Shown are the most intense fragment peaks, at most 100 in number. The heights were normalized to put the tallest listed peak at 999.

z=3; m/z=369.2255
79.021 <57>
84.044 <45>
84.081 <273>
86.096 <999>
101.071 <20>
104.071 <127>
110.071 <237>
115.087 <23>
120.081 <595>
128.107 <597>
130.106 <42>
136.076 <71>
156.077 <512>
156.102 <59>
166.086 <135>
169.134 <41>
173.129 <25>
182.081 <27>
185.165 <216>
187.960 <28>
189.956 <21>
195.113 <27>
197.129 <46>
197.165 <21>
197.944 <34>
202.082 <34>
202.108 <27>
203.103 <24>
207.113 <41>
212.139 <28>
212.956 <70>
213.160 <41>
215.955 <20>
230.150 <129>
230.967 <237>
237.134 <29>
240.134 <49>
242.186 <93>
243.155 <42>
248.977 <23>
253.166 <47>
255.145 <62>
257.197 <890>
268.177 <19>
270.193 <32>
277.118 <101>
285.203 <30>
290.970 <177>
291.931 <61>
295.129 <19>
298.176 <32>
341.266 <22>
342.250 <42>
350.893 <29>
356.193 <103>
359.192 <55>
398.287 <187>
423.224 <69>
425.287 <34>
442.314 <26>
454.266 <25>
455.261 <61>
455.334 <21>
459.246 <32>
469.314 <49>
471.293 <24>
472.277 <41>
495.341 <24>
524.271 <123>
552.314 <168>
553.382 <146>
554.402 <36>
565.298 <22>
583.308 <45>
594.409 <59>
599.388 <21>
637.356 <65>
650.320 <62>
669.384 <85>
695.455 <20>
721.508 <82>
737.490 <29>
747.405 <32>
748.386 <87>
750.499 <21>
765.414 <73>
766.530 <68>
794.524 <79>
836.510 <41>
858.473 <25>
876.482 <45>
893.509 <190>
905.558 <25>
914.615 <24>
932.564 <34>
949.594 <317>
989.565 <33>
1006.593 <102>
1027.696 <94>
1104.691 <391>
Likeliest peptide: VIKQITKEF (confidence 99%)
Modifications: none
Chemical formula: C52H88N12O14
Calculated mass: 1104.6543 Da
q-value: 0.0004
Source protein: Protein ecdysoneless homolog (ECD, O95905)
Position in protein: 94-102
Measured neutral mass: 1104.655 Da
Fragment ions: 166.086 [y1], 295.129 [y2], 423.224 [y3], 524.271 [y4], 637.356 [y5], 765.414 [y6], 893.509 [y7], 1006.593 [y8], 213.160 [b2], 469.314 [b4], 277.118 [y2-H2O], 747.405 [y6-H2O], 748.386 [y6-NH3], 876.482 [y7-NH3], 989.565 [y8-NH3], 185.165 [a2], 359.192 [internal-TKE], 471.293 [internal-KQIT], 472.277 [internal-ITKE], 84.044 [imm(E-H2O)], 84.081 [imm(K-NH3)], 86.096 [imm(L/I)], 101.071 [imm(Q)], 120.081 [imm(F)]

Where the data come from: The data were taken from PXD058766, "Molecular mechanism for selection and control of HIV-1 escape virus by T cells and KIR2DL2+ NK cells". The study covers Homo sapiens and Human immunodeficiency virus 1. The sample: strain: CD4.221-C*12:02; material: B lymphoblastoid cells; treatment: HIV-1 NL4-3 PolV472A infection; genotype: virus Pol V472A mutant; time: 3 days post infection; extract: HLA class I peptides (W6/32 immunoprecipitation); fraction: even fraction pool. Note that the peptides were measured with no protease digestion. Spectrometer: Q Exactive HF.